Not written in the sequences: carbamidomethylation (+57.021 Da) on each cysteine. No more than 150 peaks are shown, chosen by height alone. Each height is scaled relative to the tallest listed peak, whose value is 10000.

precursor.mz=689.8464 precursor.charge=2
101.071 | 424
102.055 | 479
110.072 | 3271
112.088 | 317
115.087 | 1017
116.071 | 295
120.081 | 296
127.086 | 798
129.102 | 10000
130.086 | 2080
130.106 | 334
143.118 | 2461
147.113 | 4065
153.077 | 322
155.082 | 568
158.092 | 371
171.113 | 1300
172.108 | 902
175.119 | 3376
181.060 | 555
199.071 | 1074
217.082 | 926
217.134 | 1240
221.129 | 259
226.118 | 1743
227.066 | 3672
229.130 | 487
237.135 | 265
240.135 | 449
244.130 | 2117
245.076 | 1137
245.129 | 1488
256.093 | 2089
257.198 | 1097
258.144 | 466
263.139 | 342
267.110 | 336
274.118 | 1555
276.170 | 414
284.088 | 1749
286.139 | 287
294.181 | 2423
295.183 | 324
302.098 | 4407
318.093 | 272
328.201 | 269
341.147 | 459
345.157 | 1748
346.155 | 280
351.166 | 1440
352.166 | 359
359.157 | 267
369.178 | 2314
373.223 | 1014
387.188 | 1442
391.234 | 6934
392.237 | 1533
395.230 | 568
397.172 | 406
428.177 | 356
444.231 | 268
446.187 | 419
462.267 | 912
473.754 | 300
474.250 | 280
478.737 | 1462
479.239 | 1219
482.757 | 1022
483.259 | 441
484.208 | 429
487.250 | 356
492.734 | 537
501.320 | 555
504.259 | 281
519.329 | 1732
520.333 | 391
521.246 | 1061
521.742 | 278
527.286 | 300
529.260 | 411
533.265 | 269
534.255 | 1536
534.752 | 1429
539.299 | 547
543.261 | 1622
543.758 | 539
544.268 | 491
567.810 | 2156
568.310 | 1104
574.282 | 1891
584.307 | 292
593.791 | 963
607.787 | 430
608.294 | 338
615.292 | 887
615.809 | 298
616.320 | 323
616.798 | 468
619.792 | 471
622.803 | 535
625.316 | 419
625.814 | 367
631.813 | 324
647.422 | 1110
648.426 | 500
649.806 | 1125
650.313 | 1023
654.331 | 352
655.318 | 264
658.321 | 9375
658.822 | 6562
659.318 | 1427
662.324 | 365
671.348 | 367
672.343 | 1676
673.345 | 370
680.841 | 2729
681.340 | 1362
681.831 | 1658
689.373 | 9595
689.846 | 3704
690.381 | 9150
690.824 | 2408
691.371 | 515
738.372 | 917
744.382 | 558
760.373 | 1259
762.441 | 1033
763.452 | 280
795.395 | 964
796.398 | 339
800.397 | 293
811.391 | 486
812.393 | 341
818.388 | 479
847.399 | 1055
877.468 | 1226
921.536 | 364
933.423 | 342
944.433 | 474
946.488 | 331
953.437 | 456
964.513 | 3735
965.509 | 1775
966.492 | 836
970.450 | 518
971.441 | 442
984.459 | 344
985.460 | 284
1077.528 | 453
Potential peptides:
1) EDGLSDDKKPFK (confidence 99%)
Modified residues: none | Precursor mass error: +0.5 ppm | Share of listed intensity explained: 42% | From protein: Caldesmon (CALD1, Q05682) | Observed mass: 1377.678 Da | Order not shown by the fragments: none
Fragment assignments: 102.055 a1, 120.081 imm(F), 129.102 y1-H2O, 130.086 y1-NH3, 130.106 y1-H2O isotope, 147.113 y1, 217.082 a2, 227.066 b2-H2O, 240.135 int(GLS-H2O), 245.076 b2, 258.144 int(GLS), 276.170 y2-H2O, 284.088 b3-H2O, 286.139 int(DGL), 294.181 y2, 295.183 y2 isotope, 302.098 b3, 318.093 int(SDD), 359.157 int(DDK), 373.223 y3-H2O, 391.234 y3, 392.237 y3 isotope, 397.172 b4-H2O, 446.187 int(SDDK), 473.754 y8-H2O++, 482.757 y8++, 483.259 y8++ isotope, 484.208 b5-H2O, 487.250 int(DDKK), 501.320 y4-H2O, 519.329 y4, 520.333 y4 isotope, 534.255 b10-H2O++, 534.752 b10-H2O++ isotope, 539.299 y9++, 543.261 b10++, 567.810 y10++, 568.310 y10++ isotope, 607.787 b11-H2O++, 608.294 b11-H2O++ isotope, 616.320 y11-H2O++, 616.798 b11++, 625.316 y11++, 625.814 y11++ isotope, 647.422 y5, 648.426 y5 isotope, 680.841 prec-H2O++, 681.340 prec-H2O++ isotope, 689.846 prec++, 762.441 y6, 877.468 y7, 946.488 y8-H2O, 964.513 y8, 965.509 y8 isotope, 970.450 b9-H2O, 971.441 b9-NH3

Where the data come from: The material is from Homo sapiens. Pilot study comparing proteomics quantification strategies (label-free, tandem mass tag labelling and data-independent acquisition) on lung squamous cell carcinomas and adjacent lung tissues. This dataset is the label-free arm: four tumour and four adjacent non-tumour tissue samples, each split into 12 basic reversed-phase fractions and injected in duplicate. Conditions of this sample: material: lung tissue; clinical group: adjacent non-tumor lung; method: label-free LC-MS/MS, Q Exactive, basic reversed-phase fractionation; fraction: bRPLC fraction 10. The data were collected using HCD fragmentation.